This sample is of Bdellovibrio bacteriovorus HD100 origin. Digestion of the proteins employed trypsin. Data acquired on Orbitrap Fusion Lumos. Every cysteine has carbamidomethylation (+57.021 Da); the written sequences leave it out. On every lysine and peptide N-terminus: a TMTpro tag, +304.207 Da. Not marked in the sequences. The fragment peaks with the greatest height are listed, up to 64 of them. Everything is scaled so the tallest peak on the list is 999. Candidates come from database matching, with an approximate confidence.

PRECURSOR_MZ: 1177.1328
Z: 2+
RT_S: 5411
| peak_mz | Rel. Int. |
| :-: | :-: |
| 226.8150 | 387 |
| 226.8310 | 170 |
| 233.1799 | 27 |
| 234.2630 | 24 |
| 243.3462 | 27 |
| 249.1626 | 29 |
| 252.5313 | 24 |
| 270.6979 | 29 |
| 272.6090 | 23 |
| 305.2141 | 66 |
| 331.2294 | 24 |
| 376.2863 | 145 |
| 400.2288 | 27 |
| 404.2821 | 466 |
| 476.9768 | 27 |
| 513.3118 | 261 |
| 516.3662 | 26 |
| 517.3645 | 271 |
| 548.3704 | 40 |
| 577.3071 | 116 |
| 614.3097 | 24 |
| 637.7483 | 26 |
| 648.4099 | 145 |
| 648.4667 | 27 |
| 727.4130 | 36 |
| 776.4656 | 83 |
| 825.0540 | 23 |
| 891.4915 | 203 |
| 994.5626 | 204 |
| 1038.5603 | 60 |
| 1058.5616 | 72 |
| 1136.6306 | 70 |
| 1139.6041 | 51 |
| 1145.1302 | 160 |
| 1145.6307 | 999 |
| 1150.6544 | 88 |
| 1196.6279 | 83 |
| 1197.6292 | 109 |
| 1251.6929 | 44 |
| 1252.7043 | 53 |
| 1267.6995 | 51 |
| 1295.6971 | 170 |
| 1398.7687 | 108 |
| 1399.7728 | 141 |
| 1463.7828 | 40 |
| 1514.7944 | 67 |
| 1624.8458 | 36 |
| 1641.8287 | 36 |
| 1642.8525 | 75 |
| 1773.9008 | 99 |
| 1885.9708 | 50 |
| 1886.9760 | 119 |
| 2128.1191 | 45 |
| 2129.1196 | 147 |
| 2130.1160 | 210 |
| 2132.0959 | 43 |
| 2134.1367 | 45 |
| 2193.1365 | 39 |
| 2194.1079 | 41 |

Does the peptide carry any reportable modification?
Yes, modified as follows: oxidation on M18.

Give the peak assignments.
577.3071	y(5)
1058.5616	y(10)
404.2821	b(1) +V
517.3645	b(2) +L
648.4099	b(3) +M
776.4656	b(4) +Q
891.4915	b(5) +D
1038.5603	b(6) +F
1139.6041	b(7) +T
1196.6279	b(8) +G
1295.6971	b(9) +V
1463.7828	b(11) +PA
400.2288	y(4)-64
513.3118	y(5)-64
727.4130	y(7)-64
994.5626	y(10)-64
1150.6544	y(12)-64
1197.6292	y(12)-17
1398.7687	y(14)-64
1885.9708	y(18)-64
376.2863	a(1)
1267.6995	a(9)
1145.1302	precursor-64^2+
305.2141	tag ion
1399.7728	y(14)-64 iso1

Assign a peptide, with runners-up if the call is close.
VLMQDFTGVPAVVDLAAM(ox)R (99%)